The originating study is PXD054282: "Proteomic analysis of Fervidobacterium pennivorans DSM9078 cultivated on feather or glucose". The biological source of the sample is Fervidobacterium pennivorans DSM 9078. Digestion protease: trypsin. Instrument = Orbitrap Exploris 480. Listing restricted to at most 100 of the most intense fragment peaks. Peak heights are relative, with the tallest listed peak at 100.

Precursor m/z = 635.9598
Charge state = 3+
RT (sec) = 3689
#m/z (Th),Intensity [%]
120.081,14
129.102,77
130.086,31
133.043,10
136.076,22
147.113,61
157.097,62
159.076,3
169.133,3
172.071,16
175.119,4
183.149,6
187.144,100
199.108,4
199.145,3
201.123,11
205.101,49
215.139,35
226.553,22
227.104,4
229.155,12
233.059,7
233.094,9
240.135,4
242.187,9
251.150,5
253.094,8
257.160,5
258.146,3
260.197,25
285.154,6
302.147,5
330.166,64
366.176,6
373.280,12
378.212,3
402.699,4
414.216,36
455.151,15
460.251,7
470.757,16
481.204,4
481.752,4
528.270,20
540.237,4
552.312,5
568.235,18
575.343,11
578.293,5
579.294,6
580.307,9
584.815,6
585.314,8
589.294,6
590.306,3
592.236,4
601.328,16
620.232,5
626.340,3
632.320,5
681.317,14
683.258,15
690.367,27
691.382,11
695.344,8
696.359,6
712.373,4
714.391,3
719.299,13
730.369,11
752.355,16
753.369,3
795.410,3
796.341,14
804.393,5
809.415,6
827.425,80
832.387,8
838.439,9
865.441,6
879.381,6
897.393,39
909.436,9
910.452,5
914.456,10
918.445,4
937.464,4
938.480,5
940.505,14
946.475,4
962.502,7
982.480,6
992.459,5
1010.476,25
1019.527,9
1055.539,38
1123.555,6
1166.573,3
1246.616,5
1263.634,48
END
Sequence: MGMHYVIC(cam)SPESLRPE [highly likely]
Modifications: carbamidomethylation on C8
Elemental formula: C81H128N22O25S3
Calculated monoisotopic mass: 1904.8583 Da
Precursor error: -0.4 ppm
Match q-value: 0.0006
Taxon: Fervidobacterium pennivorans
Neutral mass: 1904.858 Da
Cleavage: one end was not made by the enzyme
Fragment assignments: 827.425 y7; 414.216 y7++; 136.076 Y immonium; 601.328 y5; 719.299 b6; 730.369 y6; 914.456 y8; 133.043 C(cam) immonium; 832.387 b7; 809.415 y7-H2O; 620.232 b5; 804.393 a7; 227.104 y2-H2O; 592.236 a5